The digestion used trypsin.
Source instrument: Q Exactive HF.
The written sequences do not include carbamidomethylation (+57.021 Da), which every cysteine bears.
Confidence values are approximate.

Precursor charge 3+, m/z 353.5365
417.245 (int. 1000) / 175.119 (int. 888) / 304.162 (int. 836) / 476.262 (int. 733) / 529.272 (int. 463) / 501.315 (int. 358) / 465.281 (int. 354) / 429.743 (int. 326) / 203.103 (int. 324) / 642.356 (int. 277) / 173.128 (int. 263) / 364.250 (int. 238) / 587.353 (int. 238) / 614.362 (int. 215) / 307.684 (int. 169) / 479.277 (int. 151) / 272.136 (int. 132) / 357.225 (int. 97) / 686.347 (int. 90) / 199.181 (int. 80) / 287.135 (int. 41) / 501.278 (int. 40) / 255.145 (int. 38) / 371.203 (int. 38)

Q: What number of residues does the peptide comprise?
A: Length: 9 residues.

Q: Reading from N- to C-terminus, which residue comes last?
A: R, arginine.

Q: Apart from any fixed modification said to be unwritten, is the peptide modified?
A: No, none to report.

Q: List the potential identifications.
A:
1) TVRDGLIER (99%)

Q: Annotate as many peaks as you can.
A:
175.119  y1
304.162  y2
417.245  y3
587.353  y5
429.743  y7 2+
479.277  y8 2+
357.225  b3
529.272  b5
642.356  b6
287.135  y2-NH3
173.128  a2
501.278  a5
614.362  a6
272.136  internal RD
371.203  internal VRD

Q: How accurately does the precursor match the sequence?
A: The error is -0.3 ppm, given a calculated m/z of 353.5366.